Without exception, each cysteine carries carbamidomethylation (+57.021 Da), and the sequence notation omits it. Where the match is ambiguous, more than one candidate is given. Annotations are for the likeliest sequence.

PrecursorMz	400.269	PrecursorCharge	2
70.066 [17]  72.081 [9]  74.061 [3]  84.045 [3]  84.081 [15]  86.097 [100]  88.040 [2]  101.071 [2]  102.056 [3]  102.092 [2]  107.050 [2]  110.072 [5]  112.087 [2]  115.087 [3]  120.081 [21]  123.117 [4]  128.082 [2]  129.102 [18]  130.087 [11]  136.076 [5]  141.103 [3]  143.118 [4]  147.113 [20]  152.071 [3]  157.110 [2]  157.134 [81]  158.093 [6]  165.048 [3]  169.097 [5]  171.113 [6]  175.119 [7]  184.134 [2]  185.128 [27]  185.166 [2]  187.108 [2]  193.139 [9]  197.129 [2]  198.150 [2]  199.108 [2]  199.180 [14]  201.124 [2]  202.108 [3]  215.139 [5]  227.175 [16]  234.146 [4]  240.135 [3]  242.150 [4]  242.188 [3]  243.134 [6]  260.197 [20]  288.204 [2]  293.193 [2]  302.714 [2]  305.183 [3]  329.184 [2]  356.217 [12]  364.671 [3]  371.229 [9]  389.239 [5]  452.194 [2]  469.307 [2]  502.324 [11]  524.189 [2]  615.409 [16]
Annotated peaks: 147.113 (y1), 260.197 (y2), 389.239 (y3), 502.324 (y4), 615.409 (y5), 185.128 (b2), 129.102 (y1-H2O), 130.087 (y1-NH3), 242.188 (y2-H2O), 371.229 (y3-H2O), 157.134 (a2), 199.180 (int LL-CO), 215.139 (int LE-CO), 227.175 (int LL), 243.134 (int LE), 356.217 (int LLE), 84.045 (E-H2O immonium), 84.081 (K-NH3 immonium), 86.097 (L/I immonium), 102.056 (E immonium)
Likeliest peptide: ALLLELK (good, 85%); alternatively anything else (speculative, 15%)
Bonds covered: 5 of 6; Observed mass: 798.523 Da

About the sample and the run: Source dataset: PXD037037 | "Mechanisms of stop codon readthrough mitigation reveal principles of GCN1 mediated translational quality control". Organisms in this study: Caenorhabditis elegans and Homo sapiens. Proteolysis: trypsin. Acquired on Q Exactive HF with HCD.